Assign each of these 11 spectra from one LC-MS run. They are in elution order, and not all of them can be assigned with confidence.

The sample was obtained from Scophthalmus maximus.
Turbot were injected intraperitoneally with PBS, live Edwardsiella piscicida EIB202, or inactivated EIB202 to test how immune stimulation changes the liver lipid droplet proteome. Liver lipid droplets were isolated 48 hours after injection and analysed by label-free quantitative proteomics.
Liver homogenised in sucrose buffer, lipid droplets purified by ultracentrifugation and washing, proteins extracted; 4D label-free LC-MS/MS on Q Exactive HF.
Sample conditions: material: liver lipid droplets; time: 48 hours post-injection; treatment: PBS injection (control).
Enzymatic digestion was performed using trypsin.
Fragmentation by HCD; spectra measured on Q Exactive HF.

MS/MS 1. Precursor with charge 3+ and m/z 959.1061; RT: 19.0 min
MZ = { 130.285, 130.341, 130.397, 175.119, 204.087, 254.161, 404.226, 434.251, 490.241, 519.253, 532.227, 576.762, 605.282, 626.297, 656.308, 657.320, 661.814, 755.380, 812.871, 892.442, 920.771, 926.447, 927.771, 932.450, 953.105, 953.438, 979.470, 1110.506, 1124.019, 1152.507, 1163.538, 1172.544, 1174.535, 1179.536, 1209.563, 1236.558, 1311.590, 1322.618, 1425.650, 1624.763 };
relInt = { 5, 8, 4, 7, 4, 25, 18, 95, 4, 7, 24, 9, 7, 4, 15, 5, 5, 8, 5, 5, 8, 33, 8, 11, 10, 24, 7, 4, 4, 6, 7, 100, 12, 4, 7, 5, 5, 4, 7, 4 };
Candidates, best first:
1. RPPT(ph)PPPAEEVAQSETESHVHDSAAR - 98%
Fragment assignments: 175.119 y1; 254.161 b2; 404.226 y4; 434.251 b4-H3PO4; 490.241 y9²⁺; 519.253 y5; 532.227 b4; 576.762 b10²⁺; 605.282 y11²⁺; 626.297 b11²⁺; 656.308 y6; 661.814 b12²⁺; 755.380 y7; 812.871 y15²⁺; 892.442 y8; 926.447 precursor-H3PO4³⁺; 953.105 precursor-H2O³⁺; 953.438 precursor-NH3³⁺; 979.470 y9; 1110.506 b20²⁺; 1124.019 y21²⁺; 1152.507 b10; 1163.538 y22-H2O²⁺; 1172.544 y22²⁺; 1209.563 y11; 1236.558 b22²⁺; 1311.590 y24²⁺; 1322.618 b12; 1425.650 y13

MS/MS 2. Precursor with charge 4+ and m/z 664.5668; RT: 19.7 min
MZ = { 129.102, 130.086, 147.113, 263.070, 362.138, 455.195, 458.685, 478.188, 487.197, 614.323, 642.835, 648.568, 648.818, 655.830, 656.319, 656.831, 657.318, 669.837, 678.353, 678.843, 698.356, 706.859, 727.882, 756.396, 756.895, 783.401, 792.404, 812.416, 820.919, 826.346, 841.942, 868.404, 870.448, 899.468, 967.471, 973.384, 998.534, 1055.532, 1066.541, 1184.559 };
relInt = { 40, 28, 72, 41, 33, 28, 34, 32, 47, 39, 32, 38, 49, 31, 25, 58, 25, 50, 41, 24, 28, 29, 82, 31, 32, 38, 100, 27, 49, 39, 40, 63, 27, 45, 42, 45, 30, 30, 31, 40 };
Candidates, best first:
1. TWH(cam)ESQM(ox)VEVQTQVSHNTEALK - 50%
2. (cam)-TWHESQM(ox)VEVQTQVSHNTEALK - 10%
3. TWHE(cam)SQM(ox)VEVQTQVSHNTEALK - 10%
The doubt is over which residue is modified.
Fragment assignments (top candidate): 129.102 y1-H2O; 130.086 y1-NH3; 147.113 y1; 478.188 b7-H2O²⁺; 487.197 b7²⁺; 614.323 y11²⁺; 648.568 precursor-CH4SO⁴⁺; 648.818 precursor-CH4SO⁴⁺ isotope; 669.837 y12-NH3²⁺; 678.353 y12²⁺; 727.882 y13²⁺; 783.401 y14-H2O²⁺; 792.404 y14²⁺; 812.416 y7; 826.346 b6; 841.942 y15²⁺; 899.468 y8; 973.384 b7; 998.534 y9; 1184.559 y20²⁺

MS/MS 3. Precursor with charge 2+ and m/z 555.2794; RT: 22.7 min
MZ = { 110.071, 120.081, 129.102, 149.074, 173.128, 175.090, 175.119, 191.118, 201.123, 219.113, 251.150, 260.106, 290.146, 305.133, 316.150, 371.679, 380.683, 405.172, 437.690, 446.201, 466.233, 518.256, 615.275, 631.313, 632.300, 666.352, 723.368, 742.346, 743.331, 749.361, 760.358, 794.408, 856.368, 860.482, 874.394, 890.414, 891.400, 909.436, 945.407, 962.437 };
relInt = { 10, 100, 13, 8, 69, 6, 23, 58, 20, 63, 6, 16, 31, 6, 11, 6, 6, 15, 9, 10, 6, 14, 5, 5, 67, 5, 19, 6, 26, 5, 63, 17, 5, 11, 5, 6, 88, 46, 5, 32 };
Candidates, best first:
1. SLDAGSLTMSK - 99%
Fragment assignments: 129.102 y1-H2O; 173.128 a2; 201.123 b2; 316.150 b3; 466.233 y4; 666.352 y6; 723.368 y7; 794.408 y8; 909.436 y9

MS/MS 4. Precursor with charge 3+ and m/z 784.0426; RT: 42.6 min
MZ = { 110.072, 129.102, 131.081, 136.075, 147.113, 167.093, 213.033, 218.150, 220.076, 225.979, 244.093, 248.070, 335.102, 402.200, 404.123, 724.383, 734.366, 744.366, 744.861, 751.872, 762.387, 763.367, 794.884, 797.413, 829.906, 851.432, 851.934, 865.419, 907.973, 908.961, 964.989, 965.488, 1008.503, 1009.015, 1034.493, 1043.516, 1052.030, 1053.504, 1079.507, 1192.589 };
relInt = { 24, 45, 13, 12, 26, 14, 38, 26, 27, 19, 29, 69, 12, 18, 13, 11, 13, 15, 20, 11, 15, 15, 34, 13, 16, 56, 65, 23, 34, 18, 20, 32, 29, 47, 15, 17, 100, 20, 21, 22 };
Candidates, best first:
1. SC(cam)SSNLLTTH(cam)LDVMSQDSVAK - 75%
Fragment assignments: 110.072 imm(H); 129.102 y1-H2O; 147.113 y1; 218.150 y2; 220.076 a2; 244.093 int. QD; 248.070 b2; 335.102 b3; 402.200 int. SSNL; 404.123 b4-H2O; 734.366 y7; 744.366 y13²⁺; 744.861 y13²⁺ isotope; 794.884 y14²⁺; 851.432 y15²⁺; 851.934 y15²⁺ isotope; 865.419 y8; 907.973 y16²⁺; 964.989 y17²⁺; 965.488 y17²⁺ isotope; 1008.503 y18²⁺; 1043.516 y19-NH3²⁺; 1052.030 y19²⁺; 1079.507 y10; 1192.589 y11

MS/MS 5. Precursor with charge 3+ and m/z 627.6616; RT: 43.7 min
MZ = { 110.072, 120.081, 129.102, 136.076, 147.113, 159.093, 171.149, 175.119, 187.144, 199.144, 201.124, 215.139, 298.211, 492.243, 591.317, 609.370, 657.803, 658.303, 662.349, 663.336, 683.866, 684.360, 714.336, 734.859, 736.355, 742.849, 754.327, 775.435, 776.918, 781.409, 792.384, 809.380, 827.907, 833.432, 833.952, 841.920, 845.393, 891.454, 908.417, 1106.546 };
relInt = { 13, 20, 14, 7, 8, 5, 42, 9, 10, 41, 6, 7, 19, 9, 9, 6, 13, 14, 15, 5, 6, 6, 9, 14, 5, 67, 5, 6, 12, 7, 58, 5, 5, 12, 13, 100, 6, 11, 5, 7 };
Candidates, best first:
1. VVVVGIGNSGSDIAVETSR, carrying a sodium ion in place of a proton (+21.982 Da) at an undetermined site - 90%
Fragment assignments: 171.149 a2; 175.119 y1; 199.144 b2; 298.211 b3; 492.243 y4; 591.317 y5; 657.803 y13²⁺; 658.303 y13²⁺ isotope; 662.349 y6; 714.336 y14²⁺; 742.849 y15²⁺; 775.435 y7; 792.384 y16²⁺; 841.920 y17²⁺; 891.454 y18²⁺; 1106.546 b12

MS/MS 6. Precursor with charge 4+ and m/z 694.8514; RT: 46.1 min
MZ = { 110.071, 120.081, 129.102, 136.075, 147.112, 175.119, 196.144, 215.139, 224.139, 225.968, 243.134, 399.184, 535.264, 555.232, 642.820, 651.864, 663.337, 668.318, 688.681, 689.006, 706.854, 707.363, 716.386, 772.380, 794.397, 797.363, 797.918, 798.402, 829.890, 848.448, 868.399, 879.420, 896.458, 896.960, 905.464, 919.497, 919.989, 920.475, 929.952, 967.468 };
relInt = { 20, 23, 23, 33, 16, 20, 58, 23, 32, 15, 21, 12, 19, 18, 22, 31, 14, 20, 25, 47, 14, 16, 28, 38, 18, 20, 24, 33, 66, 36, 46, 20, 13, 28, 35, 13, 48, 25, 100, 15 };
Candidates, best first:
1. (cam)-HVM(ox)NLEAVNTYEGTHDIHALILGR - 20%
2. H(cam)VM(ox)NLEAVNTYEGTHDIHALILGR - 20%
The doubt is over which residue is modified.
Fragment assignments (top candidate): 110.071 imm(H); 136.075 imm(Y); 175.119 y1; 399.184 b6²⁺; 555.232 b4; 651.864 y12²⁺; 668.318 b5; 716.386 y13²⁺; 797.363 b6; 797.918 y14²⁺; 848.448 y15²⁺; 868.399 b7; 896.458 y16-H2O²⁺; 896.960 y16-NH3²⁺; 905.464 y16²⁺; 967.468 b8

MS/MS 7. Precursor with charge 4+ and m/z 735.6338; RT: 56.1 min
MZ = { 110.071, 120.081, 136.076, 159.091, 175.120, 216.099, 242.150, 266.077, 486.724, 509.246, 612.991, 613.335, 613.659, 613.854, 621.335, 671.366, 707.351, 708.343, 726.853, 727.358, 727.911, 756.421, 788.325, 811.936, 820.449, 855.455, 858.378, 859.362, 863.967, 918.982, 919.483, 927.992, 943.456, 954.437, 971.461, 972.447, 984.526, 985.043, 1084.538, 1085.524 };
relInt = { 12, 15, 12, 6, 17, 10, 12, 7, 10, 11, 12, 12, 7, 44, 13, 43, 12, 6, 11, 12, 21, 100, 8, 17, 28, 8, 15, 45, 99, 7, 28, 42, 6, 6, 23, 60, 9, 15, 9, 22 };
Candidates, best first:
1. FAHTN(deam)SEALLQSQGIDGEGVVLFRPPR - 75%
2. FAHTNSEALLQSQGIDGEGVVLFRPPR selected as M+1 - 5%
A deamidated peptide is hard to tell from a heavier isotope of the unmodified one.
Fragment assignments (top candidate): 110.071 imm(H); 120.081 imm(F); 175.120 y1; 216.099 int. QS; 242.150 int. LQ; 486.724 b9²⁺; 613.854 y11²⁺; 671.366 y12²⁺; 727.911 y13²⁺; 756.421 y14²⁺; 788.325 b7; 811.936 y15-NH3²⁺; 820.449 y15²⁺; 855.455 y16-NH3²⁺; 859.362 b8; 863.967 y16²⁺; 918.982 y17-H2O²⁺; 919.483 y17-NH3²⁺; 927.992 y17²⁺; 954.437 b9-H2O; 972.447 b9; 984.526 y18²⁺; 1085.524 b10

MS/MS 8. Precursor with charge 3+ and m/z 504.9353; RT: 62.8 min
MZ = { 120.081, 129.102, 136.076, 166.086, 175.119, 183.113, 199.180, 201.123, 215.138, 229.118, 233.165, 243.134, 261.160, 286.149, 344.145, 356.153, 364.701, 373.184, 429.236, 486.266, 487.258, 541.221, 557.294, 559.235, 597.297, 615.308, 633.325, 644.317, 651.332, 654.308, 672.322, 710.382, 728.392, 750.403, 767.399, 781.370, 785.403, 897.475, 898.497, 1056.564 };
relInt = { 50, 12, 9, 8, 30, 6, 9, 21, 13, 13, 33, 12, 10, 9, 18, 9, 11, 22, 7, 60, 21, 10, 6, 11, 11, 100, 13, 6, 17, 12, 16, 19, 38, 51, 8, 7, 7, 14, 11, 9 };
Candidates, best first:
1. IDDLSAGLLELSE(-h2o)R - 55%
2. IDDLSAGLLELS(-h2o)ER - 35%
The doubt is over which residue is modified.
Fragment assignments (top candidate): 175.119 y1; 201.123 a2; 215.138 int. LE-CO; 229.118 b2; 243.134 int. LE; 286.149 y2; 344.145 b3; 356.153 y3-NH3; 364.701 y6²⁺; 373.184 y3; 486.266 y4; 597.297 b6-H2O; 615.308 b6; 654.308 b7-H2O; 672.322 b7; 710.382 y6-H2O; 728.392 y6; 767.399 b8-H2O; 785.403 b8; 898.497 b9; 1056.564 y10

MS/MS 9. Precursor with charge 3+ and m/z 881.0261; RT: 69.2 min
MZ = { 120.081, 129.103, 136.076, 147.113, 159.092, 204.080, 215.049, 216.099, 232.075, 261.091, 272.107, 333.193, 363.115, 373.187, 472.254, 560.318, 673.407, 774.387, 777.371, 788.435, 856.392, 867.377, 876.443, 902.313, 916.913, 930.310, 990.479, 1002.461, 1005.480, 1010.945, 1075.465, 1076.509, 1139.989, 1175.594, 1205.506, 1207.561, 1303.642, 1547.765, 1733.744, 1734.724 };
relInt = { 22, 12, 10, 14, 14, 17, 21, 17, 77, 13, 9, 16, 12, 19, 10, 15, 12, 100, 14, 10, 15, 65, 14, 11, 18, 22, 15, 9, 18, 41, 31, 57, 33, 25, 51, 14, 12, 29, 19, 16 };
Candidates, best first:
1. AC(cam)MEEGMVPTC(cam)FESSDDLGGLWK with a sodium ion in place of a proton (+21.982 Da); the site is not settled - 90%
Fragment assignments: 120.081 imm(F); 129.103 y1-H2O; 147.113 y1; 159.092 imm(W); 204.080 a2; 232.075 b2; 261.091 int. ME; 333.193 y2; 363.115 b3; 560.318 y5; 673.407 y6; 788.435 y7; 867.377 y15²⁺; 916.913 y16²⁺; 990.479 y9; 1010.945 y18²⁺; 1075.465 y19²⁺; 1139.989 y20²⁺; 1205.506 y21²⁺; 1733.744 y15

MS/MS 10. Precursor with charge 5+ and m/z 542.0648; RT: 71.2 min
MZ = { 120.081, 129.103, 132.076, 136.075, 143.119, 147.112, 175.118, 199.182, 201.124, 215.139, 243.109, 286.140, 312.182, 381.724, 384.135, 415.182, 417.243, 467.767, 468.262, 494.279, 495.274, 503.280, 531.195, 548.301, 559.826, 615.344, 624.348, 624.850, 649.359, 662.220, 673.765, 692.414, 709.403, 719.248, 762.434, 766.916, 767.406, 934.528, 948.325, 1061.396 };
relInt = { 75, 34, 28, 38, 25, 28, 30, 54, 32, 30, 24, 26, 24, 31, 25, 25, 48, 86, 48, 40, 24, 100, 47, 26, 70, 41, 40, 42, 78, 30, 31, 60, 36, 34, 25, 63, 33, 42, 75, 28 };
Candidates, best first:
1. MHDYDGNN(deam)LLDGLELATAITHVHR - 60%
2. MHDYDGN(deam)NLLDGLELATAITHVHR - 35%
The doubt is over which residue is modified.
Fragment assignments (top candidate): 136.075 imm(Y); 175.118 y1; 215.139 int. IT; 286.140 int. LDG; 312.182 y2; 381.724 y6²⁺; 384.135 b3; 415.182 int. DGLE; 417.243 y7²⁺; 467.767 y8²⁺; 494.279 y9-H2O²⁺; 503.280 y9²⁺; 531.195 b9²⁺; 548.301 y4; 559.826 y10²⁺; 615.344 y11-H2O²⁺; 624.348 y11²⁺; 624.850 y11²⁺ isotope; 649.359 y5; 662.220 b5; 673.765 b12²⁺; 709.403 y13²⁺; 719.248 b6; 762.434 y6; 766.916 y14²⁺; 934.528 y8; 948.325 b8; 1061.396 b9

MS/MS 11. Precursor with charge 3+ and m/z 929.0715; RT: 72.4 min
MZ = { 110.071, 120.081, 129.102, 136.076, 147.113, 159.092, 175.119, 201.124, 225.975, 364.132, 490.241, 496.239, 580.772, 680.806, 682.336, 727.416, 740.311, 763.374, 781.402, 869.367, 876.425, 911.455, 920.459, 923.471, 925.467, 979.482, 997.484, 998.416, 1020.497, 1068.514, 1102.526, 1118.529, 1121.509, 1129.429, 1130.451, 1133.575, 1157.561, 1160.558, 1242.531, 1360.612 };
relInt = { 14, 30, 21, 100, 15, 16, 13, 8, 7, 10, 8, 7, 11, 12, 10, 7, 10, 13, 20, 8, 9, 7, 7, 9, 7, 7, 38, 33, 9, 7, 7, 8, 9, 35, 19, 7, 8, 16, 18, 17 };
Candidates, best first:
1. HIM(ox)GINVSEYMSYLMEEDEDAYK selected as M+2 - 90%
Fragment assignments: 110.071 imm(H); 129.102 y1-H2O; 136.076 imm(Y); 147.113 y1; 490.241 b9-H2O²⁺; 496.239 y4; 580.772 b10²⁺; 680.806 b12-H2O²⁺; 682.336 b6; 740.311 y6; 781.402 b7; 869.367 y7; 979.482 b9-H2O; 997.484 b9; 1129.429 y9; 1160.558 b10; 1242.531 y10; 1360.612 b12-H2O